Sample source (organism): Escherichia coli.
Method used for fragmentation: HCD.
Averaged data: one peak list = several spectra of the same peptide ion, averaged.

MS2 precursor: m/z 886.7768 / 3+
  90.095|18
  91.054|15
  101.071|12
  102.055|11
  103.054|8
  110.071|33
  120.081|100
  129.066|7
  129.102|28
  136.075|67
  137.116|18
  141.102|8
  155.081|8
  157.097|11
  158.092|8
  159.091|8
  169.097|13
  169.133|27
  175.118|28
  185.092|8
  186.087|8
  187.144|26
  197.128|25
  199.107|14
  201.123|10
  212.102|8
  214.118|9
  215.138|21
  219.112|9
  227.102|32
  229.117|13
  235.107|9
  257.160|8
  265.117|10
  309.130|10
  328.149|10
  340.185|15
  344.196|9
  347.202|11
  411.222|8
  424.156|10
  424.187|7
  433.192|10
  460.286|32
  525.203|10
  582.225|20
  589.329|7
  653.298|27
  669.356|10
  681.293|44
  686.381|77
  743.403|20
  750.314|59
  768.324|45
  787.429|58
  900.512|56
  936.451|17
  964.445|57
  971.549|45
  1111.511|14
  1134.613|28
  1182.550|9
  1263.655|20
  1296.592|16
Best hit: NH[+57.0215]DTGVSPVFAGGVEYAITPEIATR
Conf.: medium
Lower-ranked matches: [+57.0215]-NHDTGVSPVFAGGVEYAITPEIATR (very low)
Same sequence; the site is what is uncertain.
Protein's organism: Escherichia coli
Fragment annotation, taking the likeliest candidate: 101.071 (internal AG-CO); 102.055 (immonium E); 110.071 (immonium H); 120.081 (immonium F); 129.066 (internal AG); 129.102 (internal GV-CO); 136.075 (immonium Y); 157.097 (internal GV); 158.092 (y1-NH3+); 169.133 (internal PV-CO); 175.118 (y1+); 185.092 (internal SP); 186.087 (internal AGG); 187.144 (internal IT-CO); 197.128 (internal PV); 199.107 (internal TP); 201.123 (internal VE-CO); 214.118 (internal GGV); 215.138 (internal IT); 219.112 (internal FA); 227.102 (internal PE); 229.117 (internal VE); 235.107 (internal YA); 309.130 (b2+); 328.149 (internal TPE); 340.185 (internal PEI); 344.196 (internal PVF); 347.202 (y3+); 411.222 (internal PEIA); 424.156 (b3+); 424.187 (b8-H2O++); 433.192 (b8++); 460.286 (y4+); 525.203 (b4+); 582.225 (b5+); 589.329 (y5+); 653.298 (a6+); 669.356 (y6-NH3+); 681.293 (b6+); 686.381 (y6+); 750.314 (b7-H2O+); 768.324 (b7+); 787.429 (y7+); 900.512 (y8+); 936.451 (b18++); 964.445 (b9+); 971.549 (y9+); 1111.511 (b10+); 1134.613 (y10+); 1182.550 (b11+); 1263.655 (y11+); 1296.592 (b13+)